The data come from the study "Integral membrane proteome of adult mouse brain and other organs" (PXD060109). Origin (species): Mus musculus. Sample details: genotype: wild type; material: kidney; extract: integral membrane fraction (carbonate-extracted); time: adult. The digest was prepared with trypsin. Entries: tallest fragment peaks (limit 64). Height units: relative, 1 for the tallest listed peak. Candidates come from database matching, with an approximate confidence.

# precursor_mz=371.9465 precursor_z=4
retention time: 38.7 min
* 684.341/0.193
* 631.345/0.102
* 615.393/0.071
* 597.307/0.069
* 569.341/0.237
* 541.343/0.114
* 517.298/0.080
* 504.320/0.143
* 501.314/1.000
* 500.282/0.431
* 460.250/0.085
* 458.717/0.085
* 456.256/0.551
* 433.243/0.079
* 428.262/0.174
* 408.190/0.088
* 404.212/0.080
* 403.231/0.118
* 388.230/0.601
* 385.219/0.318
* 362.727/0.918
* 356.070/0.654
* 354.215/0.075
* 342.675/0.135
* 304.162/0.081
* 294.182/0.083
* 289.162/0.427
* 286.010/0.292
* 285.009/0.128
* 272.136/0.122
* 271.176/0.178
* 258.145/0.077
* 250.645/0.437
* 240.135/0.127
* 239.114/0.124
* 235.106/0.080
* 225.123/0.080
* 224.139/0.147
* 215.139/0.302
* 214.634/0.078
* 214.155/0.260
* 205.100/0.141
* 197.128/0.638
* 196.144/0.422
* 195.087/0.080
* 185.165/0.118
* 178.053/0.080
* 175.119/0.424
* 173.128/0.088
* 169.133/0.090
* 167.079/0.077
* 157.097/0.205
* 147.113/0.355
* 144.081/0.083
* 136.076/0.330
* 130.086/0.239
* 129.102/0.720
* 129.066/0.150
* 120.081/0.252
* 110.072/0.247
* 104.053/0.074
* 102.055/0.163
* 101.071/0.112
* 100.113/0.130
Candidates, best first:
- LRDALTMSHNAQK	very high
Mods: none
Formula: C61H105N21O20S
Monoisotopic mass: 1483.7565 Da
Share of listed intensity explained: 26%
Bond coverage: 8 of 12
Stretches of unproven order: L1-D3, N10-Q12
What each peak is: 101.071 imm Q, 104.053 imm M, 110.072 imm H, 129.102 y1-H2O, 130.086 y1-NH3, 147.113 y1, 258.145 y2-NH3, 342.675 y6++, 385.219 b3, 408.190 y7++, 428.262 a4, 456.256 b4, 458.717 y8++, 460.250 y4, 541.343 a5, 569.341 b5, 597.307 y5, 684.341 y6